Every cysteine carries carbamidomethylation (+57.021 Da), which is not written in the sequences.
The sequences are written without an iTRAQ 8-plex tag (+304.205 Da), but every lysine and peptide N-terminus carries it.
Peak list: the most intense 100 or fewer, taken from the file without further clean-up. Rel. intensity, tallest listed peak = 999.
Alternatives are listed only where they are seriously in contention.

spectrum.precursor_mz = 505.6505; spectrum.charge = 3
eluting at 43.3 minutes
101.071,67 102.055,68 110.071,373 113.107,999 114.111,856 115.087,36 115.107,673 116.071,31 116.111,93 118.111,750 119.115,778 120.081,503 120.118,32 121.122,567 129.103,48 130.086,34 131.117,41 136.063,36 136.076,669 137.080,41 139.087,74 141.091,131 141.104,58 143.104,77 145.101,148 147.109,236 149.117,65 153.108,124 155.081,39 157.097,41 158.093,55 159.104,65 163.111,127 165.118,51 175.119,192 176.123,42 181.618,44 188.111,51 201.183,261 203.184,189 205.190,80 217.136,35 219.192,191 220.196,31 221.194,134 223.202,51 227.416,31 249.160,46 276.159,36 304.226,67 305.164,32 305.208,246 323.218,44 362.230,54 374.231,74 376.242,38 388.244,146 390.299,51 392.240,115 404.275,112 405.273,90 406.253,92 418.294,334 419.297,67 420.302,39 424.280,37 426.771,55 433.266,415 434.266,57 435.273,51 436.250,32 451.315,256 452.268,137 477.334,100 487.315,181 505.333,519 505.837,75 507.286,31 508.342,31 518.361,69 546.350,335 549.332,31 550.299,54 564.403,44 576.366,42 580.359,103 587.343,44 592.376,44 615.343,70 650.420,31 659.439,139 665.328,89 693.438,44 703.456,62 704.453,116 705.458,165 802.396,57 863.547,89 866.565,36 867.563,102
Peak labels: 451.315 y1, 580.359 y2, 693.438 y3, 433.266 b1, 546.350 b2, 659.439 b3, 518.361 a2, 101.071 imm Q, 102.055 imm E, 136.076 imm Y, 113.107 tag reporter, 114.111 tag reporter, 115.107 tag reporter, 116.111 tag reporter, 118.111 tag reporter, 119.115 tag reporter, 120.118 tag reporter, 121.122 tag reporter, 137.080 imm Y isotope, 434.266 b1 isotope
Rank 1: QLLYLEK (0.95)
Mods: only the fixed ones
Elemental formula: C57[13C]14H119N15[15N]2O18
Calculated mass: 1513.9329 Da
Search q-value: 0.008
Neutral mass: 1513.930 Da

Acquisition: The sample originates from Capra hircus. The sample: strain: Anhui white goat; material: ovary; itraq mix: prepubertal and pubertal ovaries. The digestion used trypsin. The measurements were made on Q Exactive HF.